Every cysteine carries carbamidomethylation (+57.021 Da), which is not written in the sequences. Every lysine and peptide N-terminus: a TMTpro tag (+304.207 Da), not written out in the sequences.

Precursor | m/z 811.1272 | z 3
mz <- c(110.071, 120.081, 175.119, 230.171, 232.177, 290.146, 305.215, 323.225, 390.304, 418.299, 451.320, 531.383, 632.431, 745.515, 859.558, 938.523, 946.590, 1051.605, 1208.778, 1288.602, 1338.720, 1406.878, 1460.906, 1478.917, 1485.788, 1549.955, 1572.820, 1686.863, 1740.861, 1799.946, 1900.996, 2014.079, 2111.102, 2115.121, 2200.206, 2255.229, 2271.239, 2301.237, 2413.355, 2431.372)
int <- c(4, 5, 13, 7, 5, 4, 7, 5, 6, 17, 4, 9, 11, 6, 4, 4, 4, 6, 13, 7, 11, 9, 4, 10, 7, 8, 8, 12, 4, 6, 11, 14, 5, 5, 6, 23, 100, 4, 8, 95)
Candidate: IITINSFGTELSKEDR
Match confidence: 95%
PTMs: only the fixed ones
Calculated monoisotopic mass: 2430.3615 Da
Share of listed intensity explained: 53%
Backbone bonds with an ion: 11 of 15
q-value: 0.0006
Precursor neutral mass: 2430.360 Da
Specificity: one end was not made by the enzyme
Assignments:
- y1 +R, 175.119
- y2 +D, 290.146
- y5 +SKE, 938.523
- y6 +L, 1051.605
- y9 +GTE, 1338.720
- y10 +F, 1485.788
- y11 +S, 1572.820
- y12 +N, 1686.863
- y13 +I, 1799.946
- y14 +T, 1900.996
- y15 +I, 2014.079
- b1 +I, 418.299
- b2 +I, 531.383
- b3 +T, 632.431
- b4 +I, 745.515
- b5 +N, 859.558
- b6 +S, 946.590
- a1, 390.304
- parent, 2431.372
- immonium F, 120.081
- intact tag, 305.215

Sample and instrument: The material is from Rattus norvegicus. The sample: material: hippocampus; time: aged (70 weeks old at start); tmt mix: ethanol gavage and water gavage rats; fraction: 12. Cleavage enzyme: trypsin. MS/MS acquired on Q Exactive HF.